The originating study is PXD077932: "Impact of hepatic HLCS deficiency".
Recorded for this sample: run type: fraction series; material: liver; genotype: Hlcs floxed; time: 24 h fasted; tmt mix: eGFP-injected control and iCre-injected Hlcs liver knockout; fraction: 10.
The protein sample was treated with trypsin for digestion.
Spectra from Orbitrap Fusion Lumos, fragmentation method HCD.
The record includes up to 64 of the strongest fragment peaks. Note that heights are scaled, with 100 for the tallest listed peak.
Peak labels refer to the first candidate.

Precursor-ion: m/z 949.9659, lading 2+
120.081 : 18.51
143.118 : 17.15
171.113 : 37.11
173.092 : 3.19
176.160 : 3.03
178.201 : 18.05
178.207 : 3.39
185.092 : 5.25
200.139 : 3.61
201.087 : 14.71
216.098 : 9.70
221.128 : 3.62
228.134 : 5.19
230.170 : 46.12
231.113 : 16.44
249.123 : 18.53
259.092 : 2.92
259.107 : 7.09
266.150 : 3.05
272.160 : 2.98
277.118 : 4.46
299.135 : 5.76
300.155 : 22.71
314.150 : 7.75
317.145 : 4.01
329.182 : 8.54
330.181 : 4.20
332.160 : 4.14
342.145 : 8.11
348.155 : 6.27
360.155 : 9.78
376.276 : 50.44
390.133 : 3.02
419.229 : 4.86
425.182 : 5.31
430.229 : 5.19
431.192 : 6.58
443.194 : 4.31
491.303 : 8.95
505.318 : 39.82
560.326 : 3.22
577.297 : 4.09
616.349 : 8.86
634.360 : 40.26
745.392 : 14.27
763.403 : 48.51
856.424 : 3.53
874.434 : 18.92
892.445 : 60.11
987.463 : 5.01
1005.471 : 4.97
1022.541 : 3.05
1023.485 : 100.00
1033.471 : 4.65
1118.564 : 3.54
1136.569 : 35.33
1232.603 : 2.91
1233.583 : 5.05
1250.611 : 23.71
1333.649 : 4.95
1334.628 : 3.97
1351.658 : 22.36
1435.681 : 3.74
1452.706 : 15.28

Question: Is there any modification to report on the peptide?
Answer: Yes, the peptide carries a TMT 6/10/11-plex tag on K14.

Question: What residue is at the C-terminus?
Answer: Residue: lysine (K).

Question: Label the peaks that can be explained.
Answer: 376.276 y1 +K(+229.16), 505.318 y2 +E, 634.360 y3 +E, 763.403 y4 +E, 892.445 y5 +E, 1023.485 y6 +M, 1136.569 y7 +L, 1250.611 y8 +N, 1351.658 y9 +T, 1452.706 y10 +T, 171.113 b2 +VA, 300.155 b3 +E, 616.349 y3-H2O, 745.392 y4-H2O, 874.434 y5-H2O, 1005.471 y6-H2O, 1118.564 y7-H2O, 1232.603 y8-H2O, 1233.583 y8-NH3, 1333.649 y9-H2O, 1334.628 y9-NH3, 1435.681 y10-NH3, 143.118 a2, 272.160 a3, 173.092 int(AE-CO), 200.139 int(NL-CO), 201.087 int(AE), 216.098 int(TN), 221.128 int(FT-CO), 228.134 int(NL), 231.113 int(FT-H2O), 249.123 int(FT), 259.092 int(EE), 259.107 int(EF-H2O), 277.118 int(EF), 299.135 int(TTN-H2O), 317.145 int(TTN), 329.182 int(TNL), 348.155 int(AEF), 390.133 int(MEE), 430.229 int(TTNL), 120.081 immonium F, 230.170 whole tag

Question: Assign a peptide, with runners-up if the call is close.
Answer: VAEFTTNLMEEEEK(+229.16)
Probability correct: 99%
Other candidates: none